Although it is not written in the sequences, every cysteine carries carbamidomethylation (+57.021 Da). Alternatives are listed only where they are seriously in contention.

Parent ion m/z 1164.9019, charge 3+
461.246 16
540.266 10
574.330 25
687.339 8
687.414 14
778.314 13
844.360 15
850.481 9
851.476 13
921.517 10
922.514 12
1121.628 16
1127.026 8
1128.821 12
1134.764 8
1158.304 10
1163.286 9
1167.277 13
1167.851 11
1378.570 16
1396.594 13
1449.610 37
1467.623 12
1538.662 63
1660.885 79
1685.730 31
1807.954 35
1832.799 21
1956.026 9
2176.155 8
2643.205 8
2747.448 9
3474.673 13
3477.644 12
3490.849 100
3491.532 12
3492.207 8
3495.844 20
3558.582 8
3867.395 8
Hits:
#1 ATIANM[Oxidation]CPEYGATAAFFPVDEVSIAYLLQTGR	0.90
Mods: oxidation on M6 | Molecular formula: C156H238N38O49S2 | Monoisotopic mass: 3491.6741 Da | Explained intensity: 57% | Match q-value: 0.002 | Protein match: Cytoplasmic aconitate hydratase (Aco1, P28271) | Position in protein: 294-325 | Organism: Mus musculus | Neutral mass: 3491.684 Da | Residues whose order the peaks leave open: A1-C7, P8-T13, P18-V22, S23-I24, Q29-R32
Identified fragments:
461.246 16 y4
540.266 10 internal PVDEV
574.330 25 y5
687.339 8 n/a
687.414 14 y6
778.314 13 b7
844.360 15 n/a
850.481 9 y7
851.476 13 n/a
921.517 10 y8
922.514 12 n/a
1121.628 16 y10
1127.026 8 n/a
1128.821 12 n/a
1134.764 8 n/a
1158.304 10 n/a
1163.286 9 n/a
1167.277 13 n/a
1167.851 11 n/a
1378.570 16 b13-H2O
1396.594 13 b13
1449.610 37 b14-H2O
1467.623 12 b14
1538.662 63 b15
1660.885 79 y15
1685.730 31 b16
1807.954 35 y16
1832.799 21 b17
1956.026 9 n/a
2176.155 8 n/a
2643.205 8 b25
2747.448 9 n/a
3474.673 13 n/a
3477.644 12 n/a
3490.849 100 n/a
3491.532 12 n/a
3492.207 8 n/a
3495.844 20 n/a
3558.582 8 n/a
3867.395 8 n/a

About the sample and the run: Material from Mus musculus was analysed. The digestion used trypsin. Acquisition was done on timsTOF Pro. Fragment m/z values are singly charged equivalents where a charge could be assigned, and as recorded otherwise.